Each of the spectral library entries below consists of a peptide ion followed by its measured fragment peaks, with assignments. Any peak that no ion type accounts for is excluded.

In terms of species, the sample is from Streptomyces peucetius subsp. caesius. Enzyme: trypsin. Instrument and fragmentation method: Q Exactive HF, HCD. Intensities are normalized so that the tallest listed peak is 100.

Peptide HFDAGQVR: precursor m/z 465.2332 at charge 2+
72.081 31 imm(V)
84.045 3 imm(Q-NH3)
110.072 100 imm(H)
120.081 5 imm(F)
129.066 2 AG internal
158.093 4 y1-NH3
175.119 12 y1
257.140 27 a2
285.135 22 b2
382.152 4 b3-H2O
400.163 3 b3
456.225 2 p-H2O++
459.269 3 y4
530.306 31 y5
645.331 29 y6
792.402 17 y7
Match probability: 99%

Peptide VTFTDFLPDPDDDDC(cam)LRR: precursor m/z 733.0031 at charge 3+
173.129 15 a2
175.119 21 y1
183.114 9 b2-H2O
189.087 6 TD-CO internal
201.124 13 b2
213.087 8 PD internal
217.082 4 TD internal
221.129 15 TF-CO internal
231.113 5 TF-H2O internal
235.107 5 DF-CO internal
249.124 8 TF internal
263.104 6 DF internal
302.671 6 y4++
328.115 4 DPD internal
330.181 7 b3-H2O
346.140 6 FTD-H2O internal
360.187 8 y5++
364.150 20 FTD internal
417.697 12 y6++
425.168 3 PDPD internal
443.139 4 DPDD internal
475.212 18 y7++
540.192 3 PDPDD internal
558.167 5 PDDDD internal
572.740 6 y9-NH3++
581.252 100 y9++
604.341 11 y4
687.293 20 y11++
719.358 5 y5
743.831 3 y12++
744.337 5 y12++ isotope
817.367 10 y13++
834.390 5 y6
925.400 6 y15++
1144.461 5 y9-NH3
1161.497 6 y9
Match probability: 99%